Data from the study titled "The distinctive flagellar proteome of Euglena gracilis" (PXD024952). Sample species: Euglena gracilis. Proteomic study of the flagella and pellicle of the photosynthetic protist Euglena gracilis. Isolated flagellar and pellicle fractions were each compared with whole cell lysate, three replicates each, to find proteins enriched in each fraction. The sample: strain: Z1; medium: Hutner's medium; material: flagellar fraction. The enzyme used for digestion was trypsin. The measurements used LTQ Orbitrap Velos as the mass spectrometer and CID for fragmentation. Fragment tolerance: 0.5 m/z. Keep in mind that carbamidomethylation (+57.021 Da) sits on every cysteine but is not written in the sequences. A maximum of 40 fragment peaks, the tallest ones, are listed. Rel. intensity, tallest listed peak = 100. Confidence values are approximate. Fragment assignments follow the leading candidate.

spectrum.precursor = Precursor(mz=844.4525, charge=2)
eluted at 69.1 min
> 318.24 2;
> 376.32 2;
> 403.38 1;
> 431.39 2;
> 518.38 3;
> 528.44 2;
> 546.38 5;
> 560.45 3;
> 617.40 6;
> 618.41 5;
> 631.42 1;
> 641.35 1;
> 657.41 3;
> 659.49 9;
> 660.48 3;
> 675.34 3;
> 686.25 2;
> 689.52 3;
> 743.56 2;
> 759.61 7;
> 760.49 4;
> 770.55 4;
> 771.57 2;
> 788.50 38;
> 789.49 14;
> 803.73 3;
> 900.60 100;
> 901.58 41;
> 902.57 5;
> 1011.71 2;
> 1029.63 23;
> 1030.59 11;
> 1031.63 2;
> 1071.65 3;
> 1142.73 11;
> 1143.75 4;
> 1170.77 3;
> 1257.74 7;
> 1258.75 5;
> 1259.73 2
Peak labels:
b3: 318.24
b4: 431.39
b5-18: 528.44
b5: 546.38
y5: 617.40
b6: 659.49
b6 iso1: 660.48
y13^2+: 759.61
b7-18: 770.55
b7-18 iso1: 771.57
b7: 788.50
b7 iso1: 789.49
y8: 900.60
y8 iso1: 901.58
y9-18: 1011.71
y9: 1029.63
y9 iso1: 1030.59
b10: 1071.65
y10: 1142.73
y10 iso1: 1143.75
b11: 1170.77
Candidate: AVFLDLEPSVVDEVR
Match confidence: secure, 99%
Mass error: +4.5 ppm
Explained intensity: 83%
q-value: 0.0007